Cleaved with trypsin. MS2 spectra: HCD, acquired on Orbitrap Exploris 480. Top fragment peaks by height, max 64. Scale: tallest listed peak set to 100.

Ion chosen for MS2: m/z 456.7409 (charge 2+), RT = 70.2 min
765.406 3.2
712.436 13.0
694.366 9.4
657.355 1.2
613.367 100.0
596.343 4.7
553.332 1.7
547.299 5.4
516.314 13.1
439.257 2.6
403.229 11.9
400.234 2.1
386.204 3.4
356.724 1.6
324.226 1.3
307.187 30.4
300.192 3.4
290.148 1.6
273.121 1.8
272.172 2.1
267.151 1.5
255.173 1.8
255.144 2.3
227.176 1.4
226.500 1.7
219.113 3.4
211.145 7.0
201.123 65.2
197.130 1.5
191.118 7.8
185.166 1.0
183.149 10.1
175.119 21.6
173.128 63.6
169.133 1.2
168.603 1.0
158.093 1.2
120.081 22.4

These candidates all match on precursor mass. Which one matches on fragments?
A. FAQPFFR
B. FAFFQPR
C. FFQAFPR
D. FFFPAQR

B, i.e. FAFFQPR.

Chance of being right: 99%
Annotation: 120.081: F immonium, 158.093: y1-NH3, 175.119: y1, 191.118: a2, 219.113: b2, 255.144: y2-NH3, 272.172: y2, 400.234: y3, 547.299: y4, 694.366: y5, 765.406: y6